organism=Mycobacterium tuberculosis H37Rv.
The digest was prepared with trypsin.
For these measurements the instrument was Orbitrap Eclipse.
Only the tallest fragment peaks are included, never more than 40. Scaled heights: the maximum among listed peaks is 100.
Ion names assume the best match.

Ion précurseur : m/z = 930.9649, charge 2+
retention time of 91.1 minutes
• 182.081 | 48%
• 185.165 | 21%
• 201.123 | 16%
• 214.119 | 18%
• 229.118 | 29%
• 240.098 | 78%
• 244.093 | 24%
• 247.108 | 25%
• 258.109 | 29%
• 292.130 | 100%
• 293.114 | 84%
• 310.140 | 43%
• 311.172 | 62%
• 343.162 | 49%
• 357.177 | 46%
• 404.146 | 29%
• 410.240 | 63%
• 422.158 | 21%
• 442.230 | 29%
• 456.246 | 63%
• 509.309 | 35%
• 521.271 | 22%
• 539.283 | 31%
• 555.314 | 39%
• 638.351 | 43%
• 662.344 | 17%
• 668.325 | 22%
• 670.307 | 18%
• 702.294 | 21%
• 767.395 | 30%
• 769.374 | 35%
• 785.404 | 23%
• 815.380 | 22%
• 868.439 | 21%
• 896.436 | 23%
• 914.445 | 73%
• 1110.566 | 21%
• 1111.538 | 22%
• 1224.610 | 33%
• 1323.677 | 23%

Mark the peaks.
* 182.081 = y1 +Y
* 310.140 = y2 +Q
* 456.246 = b5
* 555.314 = b6 +V
* 785.404 = b8 +TE
* 914.445 = b9 +E
* 1110.566 = b11 +PV
* 1224.610 = b12 +N
* 1323.677 = b13 +V
* 292.130 = y2-H2O
* 293.114 = y2-NH3
* 422.158 = y3-NH3
* 638.351 = b7-H2O
* 767.395 = b8-H2O
* 896.436 = b9-H2O
* 185.165 = a2
* 201.123 = internal-VT
* 214.119 = internal-VN
* 229.118 = internal-VE
* 240.098 = internal-EQ-H2O
* 244.093 = internal-DGA
* 258.109 = internal-EQ
* 311.172 = internal-PVN
* 343.162 = internal-VDGA
* 357.177 = internal-VEQ
* 410.240 = internal-PVNV
* 442.230 = internal-NVVE
* 509.309 = internal-PVNVV

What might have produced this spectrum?
IVDGAVTEEPVNVVEQY, confident, 99%

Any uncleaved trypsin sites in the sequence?
No site was missed.